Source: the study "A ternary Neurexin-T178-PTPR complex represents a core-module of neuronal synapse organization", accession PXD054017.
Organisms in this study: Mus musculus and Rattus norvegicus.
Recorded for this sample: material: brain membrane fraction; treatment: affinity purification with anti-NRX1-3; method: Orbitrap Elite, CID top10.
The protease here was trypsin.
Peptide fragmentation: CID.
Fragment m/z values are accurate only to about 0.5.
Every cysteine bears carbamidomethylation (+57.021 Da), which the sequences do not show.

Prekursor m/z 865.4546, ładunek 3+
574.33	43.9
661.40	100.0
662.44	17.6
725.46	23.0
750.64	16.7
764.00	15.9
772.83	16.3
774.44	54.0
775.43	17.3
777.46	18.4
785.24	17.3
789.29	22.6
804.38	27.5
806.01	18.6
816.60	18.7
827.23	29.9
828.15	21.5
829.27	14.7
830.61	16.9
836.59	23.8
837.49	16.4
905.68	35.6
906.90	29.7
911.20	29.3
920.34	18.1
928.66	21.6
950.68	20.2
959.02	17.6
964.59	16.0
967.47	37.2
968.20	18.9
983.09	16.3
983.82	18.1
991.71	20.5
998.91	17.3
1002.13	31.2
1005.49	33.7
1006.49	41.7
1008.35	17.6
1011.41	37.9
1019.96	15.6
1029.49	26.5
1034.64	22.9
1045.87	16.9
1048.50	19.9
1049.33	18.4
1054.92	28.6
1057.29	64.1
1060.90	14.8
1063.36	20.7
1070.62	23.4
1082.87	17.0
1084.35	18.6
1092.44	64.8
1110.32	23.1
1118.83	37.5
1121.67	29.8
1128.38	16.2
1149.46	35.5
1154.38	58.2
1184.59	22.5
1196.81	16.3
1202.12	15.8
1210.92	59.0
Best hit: KLAILAEQYDQSISEMLSSQALR (99%)
Modifications: none; Elemental formula: C112H188N30O38S; Monoisotopic mass: 2593.3422 Da; Precursor mass error: -0.1 ppm; Bonds covered: 11 of 22; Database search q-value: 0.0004
Annotation: y5 574.33; y6 661.40; y6 isotope 662.44; y13^2 725.46; y7 774.44; y7 isotope 775.43; y8 905.68; b16^2 911.20; y16^2 928.66; b17^2 967.47; b18-H2O^2 1002.13; b18^2 1011.41; y9 1034.64; b20^2 1118.83; y10 1121.67; b21^2 1154.38; b22^2 1210.92